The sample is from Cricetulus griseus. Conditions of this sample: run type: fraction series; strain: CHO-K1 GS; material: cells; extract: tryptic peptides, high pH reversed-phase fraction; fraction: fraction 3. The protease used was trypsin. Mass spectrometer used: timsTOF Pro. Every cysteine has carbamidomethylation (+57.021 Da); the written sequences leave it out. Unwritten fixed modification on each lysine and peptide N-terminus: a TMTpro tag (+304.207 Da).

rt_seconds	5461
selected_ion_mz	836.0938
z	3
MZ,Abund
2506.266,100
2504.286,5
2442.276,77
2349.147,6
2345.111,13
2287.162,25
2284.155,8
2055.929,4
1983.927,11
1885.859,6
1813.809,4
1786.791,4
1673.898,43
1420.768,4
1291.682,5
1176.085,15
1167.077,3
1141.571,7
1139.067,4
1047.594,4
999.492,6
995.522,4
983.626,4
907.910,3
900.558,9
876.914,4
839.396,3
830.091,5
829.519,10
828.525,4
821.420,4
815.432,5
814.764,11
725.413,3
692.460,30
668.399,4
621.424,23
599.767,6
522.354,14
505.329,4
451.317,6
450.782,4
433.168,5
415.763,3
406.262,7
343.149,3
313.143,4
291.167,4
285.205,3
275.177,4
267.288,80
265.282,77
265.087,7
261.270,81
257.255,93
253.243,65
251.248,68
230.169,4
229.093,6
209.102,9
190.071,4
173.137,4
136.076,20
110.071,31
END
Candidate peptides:
1) TVYGGGCSEMLM[+15.9949]AHAVAK [95%]
Modified residues: oxidation on M12
Chemical formula: C95[13C]14H178N24[15N]4O32S3
Monoisotopic mass: 2505.2675 Da
Error: -3.2 ppm
Explained intensity: 29%
Backbone bonds with an ion: 13 of 17
From protein: T-complex protein 1 subunit beta (Cct2, G3HZ42)
Position in protein: 406-423
Organism: Cricetulus griseus
Precursor neutral mass: 2505.260 Da
Fragment ions:
- 451.317: y1
- 522.354: y2
- 621.424: y3
- 692.460: y4
- 829.519: y5
- 900.558: y6
- 450.782: y6++
- 1047.594: y7
- 1420.768: y10
- 406.262: b1
- 505.329: b2
- 668.399: b3
- 725.413: b4
- 999.492: b7
- 907.910: b14++
- 1885.859: b15
- 1983.927: y16-H2O
- 814.764: precursor-CH4SO+++
- 830.091: precursor-H2O+++
- 2506.266: precursor
- 110.071: imm. H
- 136.076: imm. Y